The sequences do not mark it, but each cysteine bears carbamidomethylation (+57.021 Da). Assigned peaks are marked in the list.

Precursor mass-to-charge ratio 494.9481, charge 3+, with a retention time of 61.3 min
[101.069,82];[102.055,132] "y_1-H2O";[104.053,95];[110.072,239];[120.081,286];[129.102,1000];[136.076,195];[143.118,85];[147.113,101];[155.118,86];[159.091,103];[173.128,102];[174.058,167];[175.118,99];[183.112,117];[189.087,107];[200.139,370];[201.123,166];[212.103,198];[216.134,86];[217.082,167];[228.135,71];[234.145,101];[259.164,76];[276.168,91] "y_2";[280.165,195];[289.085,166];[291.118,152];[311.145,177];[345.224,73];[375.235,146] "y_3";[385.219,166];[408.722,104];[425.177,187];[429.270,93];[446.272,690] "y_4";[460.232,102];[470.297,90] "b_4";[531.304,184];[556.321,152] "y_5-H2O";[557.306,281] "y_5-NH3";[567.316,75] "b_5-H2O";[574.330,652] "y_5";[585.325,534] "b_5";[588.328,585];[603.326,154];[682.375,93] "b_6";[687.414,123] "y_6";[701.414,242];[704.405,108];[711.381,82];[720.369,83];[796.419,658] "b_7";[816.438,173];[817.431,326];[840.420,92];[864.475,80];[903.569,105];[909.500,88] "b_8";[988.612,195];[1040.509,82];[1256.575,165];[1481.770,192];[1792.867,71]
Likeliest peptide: KLEVDPNIQAVRT - 0.99
Mods: none | Mass error: +1.5 ppm | Share of listed intensity explained: 31% | Bond coverage: 8 of 12 | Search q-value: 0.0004 | Taxon: Mus musculus | Precursor neutral mass: 1481.822 Da

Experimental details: Taxon: Mus musculus. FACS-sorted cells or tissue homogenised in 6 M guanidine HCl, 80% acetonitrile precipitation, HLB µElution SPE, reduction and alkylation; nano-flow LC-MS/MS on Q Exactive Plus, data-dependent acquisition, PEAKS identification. Prep note: protease digestion skipped.